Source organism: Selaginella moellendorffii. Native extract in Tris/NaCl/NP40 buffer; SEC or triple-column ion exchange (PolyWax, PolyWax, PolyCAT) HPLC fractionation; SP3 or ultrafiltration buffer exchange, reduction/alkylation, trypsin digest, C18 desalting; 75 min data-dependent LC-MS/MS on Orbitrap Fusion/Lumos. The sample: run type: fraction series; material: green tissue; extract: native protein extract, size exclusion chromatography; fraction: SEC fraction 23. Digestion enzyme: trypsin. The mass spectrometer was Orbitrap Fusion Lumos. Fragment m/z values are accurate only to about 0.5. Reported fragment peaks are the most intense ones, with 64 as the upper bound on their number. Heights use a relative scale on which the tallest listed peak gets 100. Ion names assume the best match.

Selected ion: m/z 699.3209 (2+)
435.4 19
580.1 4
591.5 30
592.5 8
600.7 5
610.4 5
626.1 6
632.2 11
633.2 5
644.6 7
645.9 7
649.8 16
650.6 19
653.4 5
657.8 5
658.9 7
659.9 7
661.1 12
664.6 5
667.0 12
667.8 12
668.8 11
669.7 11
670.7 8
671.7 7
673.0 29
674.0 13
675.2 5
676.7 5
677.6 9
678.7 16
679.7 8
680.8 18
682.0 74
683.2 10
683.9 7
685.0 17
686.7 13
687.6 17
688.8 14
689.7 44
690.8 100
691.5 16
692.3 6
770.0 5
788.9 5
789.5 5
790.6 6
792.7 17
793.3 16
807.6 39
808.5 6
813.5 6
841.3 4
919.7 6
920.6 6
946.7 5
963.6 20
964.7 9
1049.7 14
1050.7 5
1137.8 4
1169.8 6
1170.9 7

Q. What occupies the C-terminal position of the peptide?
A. Arginine [R].

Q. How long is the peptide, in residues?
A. Residues: 11.

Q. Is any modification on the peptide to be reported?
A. The answer is no.

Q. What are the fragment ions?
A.
591.5: y5
963.6: y8 +QED
435.4: b3 +RYD
807.6: b6 +QED
1049.7: b8 +IE
789.5: b6-H2O
690.8: parent-H2O²⁺
592.5: y5 isotope
808.5: b6 isotope
964.7: y8 isotope
1050.7: b8 isotope

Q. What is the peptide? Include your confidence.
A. RYDQEDIESSR
Chance of being right: 95%

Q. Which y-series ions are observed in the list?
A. y5 and y8.

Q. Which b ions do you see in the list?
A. b3, b6 and b8.